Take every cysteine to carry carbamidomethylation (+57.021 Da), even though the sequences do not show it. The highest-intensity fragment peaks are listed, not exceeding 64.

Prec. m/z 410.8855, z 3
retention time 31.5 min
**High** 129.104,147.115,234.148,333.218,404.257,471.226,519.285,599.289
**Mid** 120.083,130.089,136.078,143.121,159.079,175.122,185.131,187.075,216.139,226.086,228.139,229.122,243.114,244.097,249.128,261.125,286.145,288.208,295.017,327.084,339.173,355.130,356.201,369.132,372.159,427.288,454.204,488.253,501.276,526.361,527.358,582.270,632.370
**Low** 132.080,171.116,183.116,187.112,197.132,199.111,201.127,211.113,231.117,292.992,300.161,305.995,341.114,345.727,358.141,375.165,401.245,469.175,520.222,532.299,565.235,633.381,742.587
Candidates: {"LNQDQLDAVSK": "high"}
Chemical formula: C51H87N15O20; Theoretical neutral mass: 1229.6252 Da; Order not fixed by the main ion series: L1-N2
Annotated peaks:
147.115: y1
234.148: y2
333.218: y3
404.257: y4
519.285: y5
632.370: y6
228.139: b2
356.201: b3
471.226: b4
599.289: b5
129.104: y1-H2O
130.089: y1-NH3
216.139: y2-H2O
501.276: y5-H2O
211.113: b2-NH3
339.173: b3-NH3
454.204: b4-NH3
143.121: int AV-CO
159.079: int DA-CO
171.116: int AV
187.075: int DA
187.112: int VS
201.127: int LD-CO
229.122: int LD
243.114: int NQ
244.097: int QD
286.145: int DAV
300.161: int LDA
358.141: int NQD
372.159: int QDQ

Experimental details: Species of origin: Homo sapiens. Protein cleavage by trypsin. Fragmentation type: HCD.